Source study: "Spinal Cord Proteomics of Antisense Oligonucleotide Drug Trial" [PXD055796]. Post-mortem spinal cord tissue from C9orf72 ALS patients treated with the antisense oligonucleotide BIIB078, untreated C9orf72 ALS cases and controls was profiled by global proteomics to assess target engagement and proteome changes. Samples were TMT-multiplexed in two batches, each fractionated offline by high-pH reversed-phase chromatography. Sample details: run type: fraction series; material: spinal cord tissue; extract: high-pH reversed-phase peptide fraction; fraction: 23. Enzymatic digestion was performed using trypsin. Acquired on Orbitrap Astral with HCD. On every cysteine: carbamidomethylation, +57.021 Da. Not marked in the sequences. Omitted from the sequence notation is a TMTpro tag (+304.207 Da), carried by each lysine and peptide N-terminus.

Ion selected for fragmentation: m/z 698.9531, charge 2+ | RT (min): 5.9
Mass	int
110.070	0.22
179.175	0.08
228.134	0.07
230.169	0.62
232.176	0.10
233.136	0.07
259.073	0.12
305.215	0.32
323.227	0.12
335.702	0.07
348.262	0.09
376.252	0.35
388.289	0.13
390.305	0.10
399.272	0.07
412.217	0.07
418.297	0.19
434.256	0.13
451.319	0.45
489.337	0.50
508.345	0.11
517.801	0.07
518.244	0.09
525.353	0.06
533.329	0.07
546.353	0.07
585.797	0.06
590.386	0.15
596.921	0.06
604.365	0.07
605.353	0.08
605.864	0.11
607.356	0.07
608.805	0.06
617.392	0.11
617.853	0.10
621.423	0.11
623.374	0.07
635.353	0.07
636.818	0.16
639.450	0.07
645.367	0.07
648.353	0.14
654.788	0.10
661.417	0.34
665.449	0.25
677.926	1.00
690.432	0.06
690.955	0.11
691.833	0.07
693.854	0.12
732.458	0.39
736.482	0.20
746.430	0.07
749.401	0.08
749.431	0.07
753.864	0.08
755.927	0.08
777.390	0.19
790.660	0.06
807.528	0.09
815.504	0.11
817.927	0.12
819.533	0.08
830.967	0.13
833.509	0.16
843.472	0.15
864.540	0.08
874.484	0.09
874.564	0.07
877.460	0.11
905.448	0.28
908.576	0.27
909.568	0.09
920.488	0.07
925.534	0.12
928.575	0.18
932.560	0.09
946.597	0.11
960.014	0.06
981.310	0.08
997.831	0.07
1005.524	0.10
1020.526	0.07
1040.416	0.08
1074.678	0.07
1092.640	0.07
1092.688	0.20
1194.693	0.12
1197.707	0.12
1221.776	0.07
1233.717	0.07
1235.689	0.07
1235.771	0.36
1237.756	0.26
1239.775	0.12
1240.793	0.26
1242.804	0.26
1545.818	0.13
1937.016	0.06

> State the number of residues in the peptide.
Its length is 8 residues.

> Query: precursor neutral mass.
M = (m/z − 1.00728) × 2 = 1395.892 Da.

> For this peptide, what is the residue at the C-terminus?
Lysine, i.e. K.

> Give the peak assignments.
* 451.319 = y1 +K
* 665.449 = y3 +TL
* 736.482 = y4 +A
* 807.528 = y5 +A
* 908.576 = y6 +T
* 376.252 = b1 +A
* 489.337 = b2 +I
* 590.386 = b3 +T
* 661.417 = b4 +A
* 732.458 = b5 +A
* 833.509 = b6 +T
* 946.597 = b7 +L
* 815.504 = b6-H2O
* 928.575 = b7-H2O
* 348.262 = a1
* 690.432 = precursor-NH3²⁺
* 305.215 = intact tag

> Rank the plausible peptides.
AITAATLK
Estimated confidence: very strong, 99%

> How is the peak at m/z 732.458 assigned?
You are looking at b5 at m/z 732.458, which corresponds to the first 5 residues (AITAA), charge 1+.

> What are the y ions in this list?
y1, y3, y4, y5 and y6.

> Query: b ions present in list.
b1, b2, b3, b4, b5, b6 and b7.

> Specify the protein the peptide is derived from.
Spectrin beta chain, erythrocytic (SPTB, P11277), residues 586 to 593.